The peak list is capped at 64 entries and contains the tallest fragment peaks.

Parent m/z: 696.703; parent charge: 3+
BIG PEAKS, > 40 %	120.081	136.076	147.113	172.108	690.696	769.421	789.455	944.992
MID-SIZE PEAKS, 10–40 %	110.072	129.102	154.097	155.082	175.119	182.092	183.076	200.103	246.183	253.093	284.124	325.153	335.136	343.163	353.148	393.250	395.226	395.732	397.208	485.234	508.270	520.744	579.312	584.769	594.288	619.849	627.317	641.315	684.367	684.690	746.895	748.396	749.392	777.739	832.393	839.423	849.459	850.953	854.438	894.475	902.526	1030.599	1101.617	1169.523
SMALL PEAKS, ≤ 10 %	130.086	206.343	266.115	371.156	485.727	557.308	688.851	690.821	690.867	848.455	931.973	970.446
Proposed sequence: QATSYGIEHAQLPLADFVK
Match confidence: probable, 90%
Modified residues: none; Elemental formula: C95H146N24O29; Bonds covered: 15 of 18; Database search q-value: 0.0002; Source protein: tRNA methyltransferase 10 homolog A (Trmt10a, Q8C1Z8); Location: 220-238; Neutral mass: 2087.087 Da; Stretches of unproven order: Q1-A2, G6-I7, P13-L14
Labelled peaks: 110.072 -> H immonium, 120.081 -> F immonium, 129.102 -> y(1)-H2O, 130.086 -> y(1)-NH3, 136.076 -> Y immonium, 147.113 -> y(1), 172.108 -> a(2), 182.092 -> b(2)-H2O, 183.076 -> b(2)-NH3, 200.103 -> b(2), 246.183 -> y(2), 284.124 -> b(3)-NH3, 371.156 -> b(4)-NH3, 393.250 -> y(3), 395.226 -> y(7)²⁺, 397.208 -> PLAD internal, 485.234 -> b(9)-H2O²⁺, 508.270 -> y(4), 520.744 -> b(10)-H2O²⁺, 579.312 -> y(5), 584.769 -> b(11)-H2O²⁺, 619.849 -> y(11)²⁺, 641.315 -> b(12)-H2O²⁺, 684.367 -> y(12)²⁺, 690.696 -> p-H2O³⁺, 769.421 -> y(14)²⁺, 789.455 -> y(7), 832.393 -> b(8)-H2O, 839.423 -> b(16)-H2O²⁺, 850.953 -> y(15)²⁺, 894.475 -> y(16)²⁺, 902.526 -> y(8), 944.992 -> y(17)²⁺, 1030.599 -> y(9), 1101.617 -> y(10), 1169.523 -> b(11)-NH3

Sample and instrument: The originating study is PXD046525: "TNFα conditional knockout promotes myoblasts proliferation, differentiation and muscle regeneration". The sample is from Mus musculus. Sample details: material: primary myoblasts; genotype: floxed control (Tnf flox); time: 2 days differentiation; extract: cytoplasmic protein fraction. Digestion was done with trypsin. Spectra from Orbitrap Exploris 480, fragmentation method HCD.